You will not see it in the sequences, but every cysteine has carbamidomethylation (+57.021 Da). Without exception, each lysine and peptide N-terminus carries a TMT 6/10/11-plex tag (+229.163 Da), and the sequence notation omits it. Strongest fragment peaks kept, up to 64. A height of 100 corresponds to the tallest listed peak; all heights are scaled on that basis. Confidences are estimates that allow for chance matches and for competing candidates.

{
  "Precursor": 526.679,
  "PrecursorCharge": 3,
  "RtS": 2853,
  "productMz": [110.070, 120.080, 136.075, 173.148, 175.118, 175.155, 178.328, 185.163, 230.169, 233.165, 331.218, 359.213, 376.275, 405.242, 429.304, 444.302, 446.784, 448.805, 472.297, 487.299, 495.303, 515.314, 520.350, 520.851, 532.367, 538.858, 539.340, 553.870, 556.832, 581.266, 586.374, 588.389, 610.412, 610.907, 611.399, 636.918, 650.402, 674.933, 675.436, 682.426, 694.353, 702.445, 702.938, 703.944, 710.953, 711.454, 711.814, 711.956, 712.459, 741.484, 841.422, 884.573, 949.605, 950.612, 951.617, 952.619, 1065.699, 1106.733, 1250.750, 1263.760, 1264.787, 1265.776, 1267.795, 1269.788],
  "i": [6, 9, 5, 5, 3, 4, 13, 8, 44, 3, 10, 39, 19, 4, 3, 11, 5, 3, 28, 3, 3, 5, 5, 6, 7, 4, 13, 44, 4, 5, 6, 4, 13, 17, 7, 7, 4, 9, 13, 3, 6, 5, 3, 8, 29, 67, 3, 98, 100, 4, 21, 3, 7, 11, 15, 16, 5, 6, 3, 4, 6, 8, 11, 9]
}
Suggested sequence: EIPLKYK - very strong
PTMs: only the fixed ones
Chemical formula: C67[13C]12H131N12[15N]3O17
Explained intensity: 29%
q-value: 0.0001
Order not shown by the fragments: P3-L4
Interpreted peaks:
whole tag: 230.17
y5++: 553.87
b1: 359.21
b2: 472.30
y1: 376.28
y2: 539.34
y6++: 610.41
a2: 444.30
a1: 331.22
y5: 1106.73
b5++ M+1: 520.85
b5++: 520.35
immonium Y: 136.08
y3++: 448.81

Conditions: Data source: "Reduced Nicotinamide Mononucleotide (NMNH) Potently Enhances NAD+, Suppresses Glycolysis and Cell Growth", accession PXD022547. Sample origin: Homo sapiens. Sample conditions: material: cultured cells. Digestion protease: trypsin. Instrument used: Orbitrap Fusion Lumos. Fragmentation used: HCD.